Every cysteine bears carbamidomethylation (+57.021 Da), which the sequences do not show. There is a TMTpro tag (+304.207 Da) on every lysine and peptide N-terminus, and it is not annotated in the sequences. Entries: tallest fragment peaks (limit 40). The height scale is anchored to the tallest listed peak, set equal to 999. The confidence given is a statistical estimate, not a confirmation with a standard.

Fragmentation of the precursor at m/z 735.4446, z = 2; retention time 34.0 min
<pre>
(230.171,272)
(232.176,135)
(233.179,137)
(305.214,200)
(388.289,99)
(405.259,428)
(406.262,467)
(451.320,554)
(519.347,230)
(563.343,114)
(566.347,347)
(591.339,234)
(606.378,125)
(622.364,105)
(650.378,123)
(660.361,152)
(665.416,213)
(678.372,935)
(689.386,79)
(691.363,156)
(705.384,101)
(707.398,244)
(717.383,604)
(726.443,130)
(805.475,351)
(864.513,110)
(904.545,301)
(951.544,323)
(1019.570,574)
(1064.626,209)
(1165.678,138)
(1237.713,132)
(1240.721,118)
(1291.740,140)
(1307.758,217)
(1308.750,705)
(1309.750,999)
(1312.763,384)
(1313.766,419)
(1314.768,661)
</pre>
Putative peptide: TLSQAVDK
P(correct): 99%
Competing matches: none
Mods: only the fixed ones
Share of listed intensity explained: 35%
Organism: Mus musculus
Measured neutral mass: 1468.875 Da
Termini: one end was not made by the enzyme
Order taken from the database: Q4-A5
Fragment ions:
* 1019.570 = b_7+
* 451.320 = y_1+
* 406.262 = b_1+
* 805.475 = b_5+
* 566.347 = y_2+
* 951.544 = y_6+
* 904.545 = b_6+
* 519.347 = b_2+
* 665.416 = y_3+
* 1064.626 = y_7+
* 305.214 = intact tag
* 726.443 = precursor-H2O++
* 606.378 = b_3+
* 864.513 = y_5+

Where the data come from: organism=Mus musculus. Digestion of the proteins employed trypsin. Fragmentation mode: HCD.